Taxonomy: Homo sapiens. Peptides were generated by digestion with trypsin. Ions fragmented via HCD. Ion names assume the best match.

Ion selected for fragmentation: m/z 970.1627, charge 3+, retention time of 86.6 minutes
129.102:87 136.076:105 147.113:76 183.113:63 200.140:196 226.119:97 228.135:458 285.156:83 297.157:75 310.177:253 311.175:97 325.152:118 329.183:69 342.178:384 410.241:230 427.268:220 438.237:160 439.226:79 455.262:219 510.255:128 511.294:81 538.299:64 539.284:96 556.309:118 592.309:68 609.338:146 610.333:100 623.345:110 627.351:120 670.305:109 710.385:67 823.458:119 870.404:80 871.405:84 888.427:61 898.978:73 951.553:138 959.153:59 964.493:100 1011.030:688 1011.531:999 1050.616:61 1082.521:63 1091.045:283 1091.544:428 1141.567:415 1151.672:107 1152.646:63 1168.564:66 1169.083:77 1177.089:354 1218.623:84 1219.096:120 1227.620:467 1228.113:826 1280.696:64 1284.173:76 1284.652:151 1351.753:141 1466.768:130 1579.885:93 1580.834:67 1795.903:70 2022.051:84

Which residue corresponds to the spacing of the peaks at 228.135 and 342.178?
The gap comes to 114.043. The residue that fits is asparagine (N), residue mass 114.043.

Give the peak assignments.
147.11,y1
310.18,y2
439.23,y3
510.26,y4
623.35,y5
823.46,y7
951.55,y8
1050.62,y9
1151.67,y10
1351.75,y12
1466.77,y13
1011.03,y18^2
1091.05,y19^2
1141.57,y20^2
1177.09,y21^2
1227.62,y22^2
228.14,b3
342.18,b4
455.26,b5
556.31,b6
627.35,b7
888.43,b9
129.10,y1-H2O
1082.52,y19-NH3^2
1168.56,y21-NH3^2
1219.10,y22-NH3^2
325.15,b4-NH3
438.24,b5-NH3
538.30,b6-H2O
539.28,b6-NH3
609.34,b7-H2O
710.39,b8-H2O
871.41,b9-NH3
200.14,a3
427.27,a5
964.49,precursor-NH3^3
226.12,int PQ
285.16,int GIN
329.18,int NLT
670.31,int PQSELD
136.08,Imm-Y
1011.53,y18^2 13C
1091.54,y19^2 13C
1228.11,y22^2 13C

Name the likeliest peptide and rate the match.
{"GGINLTATC[Carbamidomethyl]PQSELDAETVKSILAEYK": 0.99}